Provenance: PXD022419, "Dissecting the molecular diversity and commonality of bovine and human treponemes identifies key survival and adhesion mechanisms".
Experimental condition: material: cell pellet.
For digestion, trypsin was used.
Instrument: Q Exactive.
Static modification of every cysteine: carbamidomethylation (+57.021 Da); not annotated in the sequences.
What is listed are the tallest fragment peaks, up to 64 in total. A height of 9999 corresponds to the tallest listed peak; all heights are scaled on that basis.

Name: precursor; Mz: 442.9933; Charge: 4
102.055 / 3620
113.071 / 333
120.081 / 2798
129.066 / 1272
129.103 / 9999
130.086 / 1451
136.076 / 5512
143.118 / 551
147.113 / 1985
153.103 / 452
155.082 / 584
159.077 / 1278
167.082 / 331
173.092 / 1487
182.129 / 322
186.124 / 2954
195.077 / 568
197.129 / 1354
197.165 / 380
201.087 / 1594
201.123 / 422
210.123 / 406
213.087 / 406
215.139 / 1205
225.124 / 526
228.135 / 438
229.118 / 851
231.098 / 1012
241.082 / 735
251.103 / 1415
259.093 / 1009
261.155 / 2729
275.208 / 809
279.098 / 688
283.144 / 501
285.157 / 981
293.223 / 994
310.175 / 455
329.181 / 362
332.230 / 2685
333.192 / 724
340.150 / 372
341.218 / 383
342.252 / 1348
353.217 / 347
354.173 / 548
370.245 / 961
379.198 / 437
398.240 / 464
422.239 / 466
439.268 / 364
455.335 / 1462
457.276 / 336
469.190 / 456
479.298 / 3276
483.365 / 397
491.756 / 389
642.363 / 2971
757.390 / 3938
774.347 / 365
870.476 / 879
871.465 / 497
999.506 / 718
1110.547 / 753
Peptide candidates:
1) LKAGISAEEIDYFGKK, near certain
Mods: none | Elemental formula: C81H129N19O25 | Calculated mass: 1767.9407 Da | Backbone bonds with an ion: 8 of 15 | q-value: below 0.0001 | Residues whose order the peaks leave open: L1-G4, I5-E9
Fragment matches: 102.055 [imm(E)], 120.081 [imm(F)], 129.103 [y1-H2O], 130.086 [y1-NH3], 136.076 [imm(Y)], 147.113 [y1], 275.208 [y2], 329.181 [int AGIS], 332.230 [y3], 333.192 [int FGK], 342.252 [a4], 353.217 [b4-NH3], 370.245 [b4], 379.198 [y6^2], 479.298 [y4], 642.363 [y5], 757.390 [y6], 870.476 [y7]